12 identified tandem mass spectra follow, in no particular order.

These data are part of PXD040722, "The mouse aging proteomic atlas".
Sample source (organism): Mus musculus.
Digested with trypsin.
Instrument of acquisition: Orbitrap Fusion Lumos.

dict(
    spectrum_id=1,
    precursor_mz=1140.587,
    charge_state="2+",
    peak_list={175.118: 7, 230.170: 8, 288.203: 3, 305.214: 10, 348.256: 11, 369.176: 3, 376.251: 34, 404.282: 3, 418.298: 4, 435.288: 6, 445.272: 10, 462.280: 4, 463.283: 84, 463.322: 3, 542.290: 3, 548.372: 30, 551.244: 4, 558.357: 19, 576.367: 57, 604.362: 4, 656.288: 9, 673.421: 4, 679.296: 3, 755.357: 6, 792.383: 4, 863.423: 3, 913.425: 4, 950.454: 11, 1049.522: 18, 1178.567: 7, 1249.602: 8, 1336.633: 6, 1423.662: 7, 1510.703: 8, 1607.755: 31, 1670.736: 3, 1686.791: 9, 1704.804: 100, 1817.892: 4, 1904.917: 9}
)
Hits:
  [+304.2071]-ASLPPSSSAEVSAIQC[+45.9877]NIR, probability 0.90
From protein: Peroxisomal trans-2-enoyl-CoA reductase (Pecr, Q99MZ7)
Species: Mus musculus
Marked peaks: y1 (175.12) | y2 (288.20) | whole tag (305.21) | a1 (348.26) | int(PPSS) (369.18) | b1 (376.25) | a2 (435.29) | b2-H2O (445.27) | b2 (463.28) | a3 (548.37) | y4 (551.24) | b3-H2O (558.36) | b3 (576.37) | b4 (673.42) | y5 (679.30) | y6 (792.38) | y7 (863.42) | y8 (950.45) | y9 (1049.52) | y10 (1178.57) | y11 (1249.60) | y12 (1336.63) | y13 (1423.66) | y14 (1510.70) | y15 (1607.76) | y16-H2O (1686.79) | y16 (1704.80) | y17 (1817.89) | y18 (1904.92)

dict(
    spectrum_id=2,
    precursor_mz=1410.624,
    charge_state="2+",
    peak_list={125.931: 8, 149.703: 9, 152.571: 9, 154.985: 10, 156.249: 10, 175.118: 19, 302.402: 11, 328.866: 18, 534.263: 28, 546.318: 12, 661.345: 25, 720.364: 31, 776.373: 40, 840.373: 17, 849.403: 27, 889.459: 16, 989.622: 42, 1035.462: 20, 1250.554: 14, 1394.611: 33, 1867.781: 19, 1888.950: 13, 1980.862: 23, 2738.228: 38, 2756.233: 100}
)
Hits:
  [TMTpro]-GTM[Oxidation]DDISQEEGSSQGEESVSGSQR, probability 0.90
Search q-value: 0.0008
From protein: Structural maintenance of chromosomes protein 1A (Smc1a, Q9CU62)
Species: Mus musculus
Marked peaks: y1 (175.12) | y5 (534.26) | b3-CH4SO (546.32) | b4-CH4SO (661.35) | y7 (720.36) | b5-CH4SO (776.37) | b5 (840.37) | y8 (849.40) | b6-CH4SO (889.46) | y10 (1035.46) | y12 (1250.55) | y14 (1394.61) | y18 (1867.78) | y19 (1980.86)

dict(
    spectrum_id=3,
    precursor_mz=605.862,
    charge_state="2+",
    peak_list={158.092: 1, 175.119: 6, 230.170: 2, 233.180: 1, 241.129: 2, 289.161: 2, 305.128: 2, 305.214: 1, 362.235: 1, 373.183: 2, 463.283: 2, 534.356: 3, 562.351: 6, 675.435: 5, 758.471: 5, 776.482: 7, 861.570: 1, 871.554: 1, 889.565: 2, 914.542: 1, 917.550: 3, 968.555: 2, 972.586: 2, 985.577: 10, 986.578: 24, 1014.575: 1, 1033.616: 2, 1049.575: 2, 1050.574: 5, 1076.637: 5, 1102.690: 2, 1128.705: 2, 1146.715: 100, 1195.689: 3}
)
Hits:
  [TMTpro]-GTVLTLM[Oxidation]R, probability 0.99
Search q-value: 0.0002
From protein: Mitochondrial carnitine/acylcarnitine carrier protein (Slc25a20, Q9Z2Z6)
Species: Mus musculus
Marked peaks: y1-NH3 (158.09) | y1 (175.12) | y2-NH3 (305.13) | whole tag (305.21) | b1 (362.24) | b2 (463.28) | a3 (534.36) | b3 (562.35) | b4 (675.44) | b5-H2O (758.47) | b5 (776.48) | a6 (861.57) | b6-H2O (871.55) | b6 (889.57)

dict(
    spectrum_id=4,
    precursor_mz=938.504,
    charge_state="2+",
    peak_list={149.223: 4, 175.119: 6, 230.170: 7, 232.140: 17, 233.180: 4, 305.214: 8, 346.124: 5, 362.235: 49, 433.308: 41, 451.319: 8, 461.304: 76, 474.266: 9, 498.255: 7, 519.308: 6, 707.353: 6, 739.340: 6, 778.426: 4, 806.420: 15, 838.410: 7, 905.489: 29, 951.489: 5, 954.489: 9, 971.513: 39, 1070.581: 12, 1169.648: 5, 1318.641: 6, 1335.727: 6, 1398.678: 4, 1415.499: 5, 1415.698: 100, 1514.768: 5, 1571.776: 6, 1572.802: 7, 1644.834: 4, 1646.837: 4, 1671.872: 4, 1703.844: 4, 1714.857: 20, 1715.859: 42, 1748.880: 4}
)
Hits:
  [+304.2071]-GVPC[+45.9877]VVPGTLEIEGR, probability 0.90
From protein: Nebulin-related-anchoring protein (Nrap, Q80XB4)
Species: Mus musculus
Marked peaks: y1 (175.12) | y2 (232.14) | whole tag (305.21) | int(VPC[+45.9877]) (346.12) | b1 (362.24) | a2 (433.31) | b2 (461.30) | y4 (474.27) | int(PGTLE) (498.26) | b4 (707.35) | a5 (778.43) | b5 (806.42) | b6 (905.49) | y9-NH3 (954.49) | y9 (971.51) | y10 (1070.58) | y11 (1169.65) | y12 (1318.64) | y13-NH3 (1398.68) | y13 (1415.70) | y14 (1514.77)

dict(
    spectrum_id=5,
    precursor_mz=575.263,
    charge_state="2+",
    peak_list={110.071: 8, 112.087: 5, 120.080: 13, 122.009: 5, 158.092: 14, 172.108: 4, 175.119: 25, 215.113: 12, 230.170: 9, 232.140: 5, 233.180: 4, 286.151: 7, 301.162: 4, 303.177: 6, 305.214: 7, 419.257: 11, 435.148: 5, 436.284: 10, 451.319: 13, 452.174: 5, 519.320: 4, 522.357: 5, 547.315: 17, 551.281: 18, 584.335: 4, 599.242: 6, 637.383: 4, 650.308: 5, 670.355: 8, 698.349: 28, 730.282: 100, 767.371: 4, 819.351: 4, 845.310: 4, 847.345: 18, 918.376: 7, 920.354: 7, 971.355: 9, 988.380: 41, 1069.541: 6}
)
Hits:
  [+304.2071]-DMFC[+45.9877]AGR, probability 0.90
From protein: T-complex protein 1 subunit eta (Cct7, P80313)
Species: Mus musculus
Marked peaks: imm(R-NH3) (112.09) | imm(F) (120.08) | y1-NH3 (158.09) | y1 (175.12) | y2-NH3 (215.11) | y2 (232.14) | y3-NH3 (286.15) | y3 (303.18) | whole tag (305.21) | y4-NH3 (435.15) | y4 (452.17) | b2 (551.28) | y5 (599.24) | a3 (670.36) | b3 (698.35) | y6 (730.28) | a4 (819.35) | b4 (847.35) | b5 (918.38)

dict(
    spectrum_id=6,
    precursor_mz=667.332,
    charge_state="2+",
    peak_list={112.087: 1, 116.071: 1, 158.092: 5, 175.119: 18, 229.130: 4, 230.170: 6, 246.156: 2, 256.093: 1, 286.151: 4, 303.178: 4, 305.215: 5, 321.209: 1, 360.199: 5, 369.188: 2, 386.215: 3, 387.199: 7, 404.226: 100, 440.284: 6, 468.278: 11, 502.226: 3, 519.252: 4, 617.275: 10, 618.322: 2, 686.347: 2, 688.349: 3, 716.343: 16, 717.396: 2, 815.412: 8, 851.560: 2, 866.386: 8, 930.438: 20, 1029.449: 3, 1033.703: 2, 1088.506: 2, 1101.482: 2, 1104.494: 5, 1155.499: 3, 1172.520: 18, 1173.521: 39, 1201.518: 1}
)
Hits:
  [+304.2071]-YC[+45.9877]VVDTGAR, probability 0.90
From protein: Low-density lipoprotein receptor-related protein 2 (Lrp2, A2ARV4)
Species: Mus musculus
Marked peaks: imm(R-NH3) (112.09) | y1-NH3 (158.09) | y1 (175.12) | y2-NH3 (229.13) | y2 (246.16) | y3-NH3 (286.15) | y3 (303.18) | whole tag (305.22) | y4-H2O (386.22) | y4-NH3 (387.20) | y4 (404.23) | a1 (440.28) | b1 (468.28) | y5-NH3 (502.23) | y5 (519.25) | b2 (617.28) | y6 (618.32) | a3 (688.35) | b3 (716.34) | y7 (717.40) | b4 (815.41) | y8 (866.39) | b5 (930.44) | b7 (1088.51)

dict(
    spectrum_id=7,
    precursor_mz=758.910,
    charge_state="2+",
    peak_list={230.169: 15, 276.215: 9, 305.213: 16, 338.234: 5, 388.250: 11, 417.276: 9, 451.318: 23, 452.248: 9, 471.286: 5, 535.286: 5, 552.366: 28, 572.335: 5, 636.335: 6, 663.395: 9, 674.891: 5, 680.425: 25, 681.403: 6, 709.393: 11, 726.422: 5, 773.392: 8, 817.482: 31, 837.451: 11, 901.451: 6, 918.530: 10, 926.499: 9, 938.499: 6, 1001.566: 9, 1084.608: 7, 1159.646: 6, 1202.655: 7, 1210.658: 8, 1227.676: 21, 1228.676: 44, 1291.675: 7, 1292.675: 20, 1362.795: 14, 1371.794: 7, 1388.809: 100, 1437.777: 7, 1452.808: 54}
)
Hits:
  [TMTpro]-M[Oxidation]M[Oxidation]THQTK[TMTpro], probability 0.99
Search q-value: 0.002
Marked peaks: whole tag (305.21) | y1 (451.32) | b1 (452.25) | b2-CH4SO (535.29) | y2 (552.37) | b3-CH4SO (636.34) | y3-NH3 (663.40) | y3 (680.43) | b4-CH4SO (773.39) | y4 (817.48) | b5-CH4SO (901.45) | y5 (918.53) | y6-CH4SO (1001.57)

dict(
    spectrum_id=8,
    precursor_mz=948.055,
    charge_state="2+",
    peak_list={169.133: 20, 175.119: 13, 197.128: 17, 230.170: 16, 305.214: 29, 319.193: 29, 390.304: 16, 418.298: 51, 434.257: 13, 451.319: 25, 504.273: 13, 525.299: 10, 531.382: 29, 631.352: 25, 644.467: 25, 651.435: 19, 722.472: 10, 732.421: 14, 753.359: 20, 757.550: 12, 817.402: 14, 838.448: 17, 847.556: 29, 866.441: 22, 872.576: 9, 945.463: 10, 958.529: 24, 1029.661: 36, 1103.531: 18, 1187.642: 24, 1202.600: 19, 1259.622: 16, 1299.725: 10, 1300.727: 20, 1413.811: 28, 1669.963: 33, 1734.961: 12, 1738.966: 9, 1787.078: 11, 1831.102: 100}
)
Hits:
  [+304.2071]-ELC[+45.9877]GLPPIASLK[+304.2071], probability 0.90
From protein: Inactive phospholipase C-like protein 1 (Plcl1, Q3USB7)
Species: Mus musculus
Marked peaks: whole tag (305.21) | b1 (434.26) | y1 (451.32) | y3 (651.44) | y4 (722.47) | b4 (753.36) | a5 (838.45) | b5 (866.44) | y7 (1029.66)

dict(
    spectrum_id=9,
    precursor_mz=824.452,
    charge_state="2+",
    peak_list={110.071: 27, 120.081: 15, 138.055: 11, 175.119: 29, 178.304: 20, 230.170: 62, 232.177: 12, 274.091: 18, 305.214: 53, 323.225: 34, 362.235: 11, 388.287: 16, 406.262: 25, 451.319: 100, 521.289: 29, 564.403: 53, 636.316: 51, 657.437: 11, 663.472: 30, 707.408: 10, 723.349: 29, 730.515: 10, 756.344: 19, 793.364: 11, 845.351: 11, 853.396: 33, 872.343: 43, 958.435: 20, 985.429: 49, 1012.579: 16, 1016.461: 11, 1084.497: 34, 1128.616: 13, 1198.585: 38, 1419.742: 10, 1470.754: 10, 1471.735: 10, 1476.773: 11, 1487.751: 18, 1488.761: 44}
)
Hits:
  [+304.2071]-TDDSC[+45.9877]IVLK[+304.2071], probability 0.90
From protein: Armadillo repeat-containing protein 8 (Armc8, Q9DBR3)
Species: Mus musculus
Marked peaks: whole tag (305.21) | b1 (406.26) | y1 (451.32) | b2 (521.29) | y2 (564.40) | b3 (636.32) | y3 (663.47) | b4 (723.35) | b5 (872.34) | b6 (985.43) | y6 (1012.58) | b7 (1084.50)

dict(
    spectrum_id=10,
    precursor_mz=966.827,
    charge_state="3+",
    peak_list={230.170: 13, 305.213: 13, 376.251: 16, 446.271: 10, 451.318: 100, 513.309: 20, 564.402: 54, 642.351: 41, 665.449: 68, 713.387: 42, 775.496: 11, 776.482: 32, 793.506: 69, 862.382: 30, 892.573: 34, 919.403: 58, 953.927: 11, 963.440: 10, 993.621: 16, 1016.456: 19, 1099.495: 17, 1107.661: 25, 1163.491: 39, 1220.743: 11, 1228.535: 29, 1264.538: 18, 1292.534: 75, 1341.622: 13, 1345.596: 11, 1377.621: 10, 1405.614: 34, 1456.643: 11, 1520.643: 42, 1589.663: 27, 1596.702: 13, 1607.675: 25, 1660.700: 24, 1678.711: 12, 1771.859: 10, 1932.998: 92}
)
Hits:
  [+304.2071]-AHEAC[+45.9877]GPM[+15.9949]EIDSALNTVQTLK[+304.2071], probability 0.90
From protein: Talin-2 (Tln2, Q71LX4)
Species: Mus musculus
Marked peaks: whole tag (305.21) | b1 (376.25) | y1 (451.32) | b2 (513.31) | y2 (564.40) | b3 (642.35) | y3 (665.45) | b4 (713.39) | y4-H2O (775.50) | y4-NH3 (776.48) | y4 (793.51) | b5 (862.38) | y5 (892.57) | b6 (919.40) | y6 (993.62) | b7 (1016.46) | b8-CH4SO (1099.50) | y7 (1107.66) | b8 (1163.49) | y8 (1220.74) | b9-CH4SO (1228.54) | a9 (1264.54) | b9 (1292.53) | b10-CH4SO (1341.62) | a10 (1377.62) | b10 (1405.61) | b11-CH4SO (1456.64) | b11 (1520.64) | b12-H2O (1589.66) | b12 (1607.68) | b13-H2O (1660.70) | b13 (1678.71)

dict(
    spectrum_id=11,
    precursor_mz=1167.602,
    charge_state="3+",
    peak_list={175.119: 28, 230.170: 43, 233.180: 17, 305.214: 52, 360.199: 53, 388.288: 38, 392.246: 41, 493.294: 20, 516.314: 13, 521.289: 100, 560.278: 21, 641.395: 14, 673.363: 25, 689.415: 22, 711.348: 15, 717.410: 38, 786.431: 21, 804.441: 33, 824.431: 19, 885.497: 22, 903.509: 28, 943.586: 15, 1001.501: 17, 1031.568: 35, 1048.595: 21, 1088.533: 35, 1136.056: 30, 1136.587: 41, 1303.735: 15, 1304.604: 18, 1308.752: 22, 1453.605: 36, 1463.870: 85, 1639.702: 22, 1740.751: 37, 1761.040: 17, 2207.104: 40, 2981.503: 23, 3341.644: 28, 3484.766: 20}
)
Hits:
  [+304.2071]-SEPVSVQK[+304.2071]PTVTSVC[+45.9877]SESAQELAEGQR, probability 0.90
Marked peaks: y1 (175.12) | whole tag (305.21) | y3 (360.20) | b1 (392.25) | a2 (493.29) | b2 (521.29) | y5 (560.28) | y6 (673.36) | a4 (689.42) | b4 (717.41) | b5-H2O (786.43) | b5 (804.44) | b6-H2O (885.50) | b6 (903.51) | int(PVSVQK[+304.2071]) (943.59) | y9 (1001.50) | b7 (1031.57) | y10 (1088.53) | y12 (1304.60) | y13 (1453.61) | b8 (1463.87) | y15 (1639.70) | y16 (1740.75) | b11 (1761.04)

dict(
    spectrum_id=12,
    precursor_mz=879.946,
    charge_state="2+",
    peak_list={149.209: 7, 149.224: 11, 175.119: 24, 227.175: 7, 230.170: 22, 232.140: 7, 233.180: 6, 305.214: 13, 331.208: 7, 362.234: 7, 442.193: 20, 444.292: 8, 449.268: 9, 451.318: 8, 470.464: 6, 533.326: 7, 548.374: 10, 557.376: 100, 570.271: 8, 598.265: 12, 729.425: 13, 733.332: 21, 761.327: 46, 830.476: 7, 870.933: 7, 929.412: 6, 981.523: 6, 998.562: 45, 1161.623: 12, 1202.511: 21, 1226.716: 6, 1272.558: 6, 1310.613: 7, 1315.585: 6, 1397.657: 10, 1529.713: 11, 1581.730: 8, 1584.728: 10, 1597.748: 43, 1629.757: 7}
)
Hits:
  [+304.2071]-GSC[+45.9877]YPATGDLLVGR, probability 0.90
From protein: Laminin subunit beta-2 (Lamb2, Q61292)
Species: Mus musculus
Marked peaks: y1 (175.12) | int(LL) (227.18) | y2 (232.14) | whole tag (305.21) | y3 (331.21) | b1 (362.23) | int(PATGD) (442.19) | y4 (444.29) | b2 (449.27) | y5 (557.38) | a3 (570.27) | b3 (598.27) | y7 (729.43) | a4 (733.33) | b4 (761.33) | y8 (830.48) | precursor-H2O 2+ (870.93) | b6 (929.41) | y10 (998.56) | y11 (1161.62) | b9 (1202.51) | y12 (1310.61) | b10 (1315.59) | y13 (1397.66)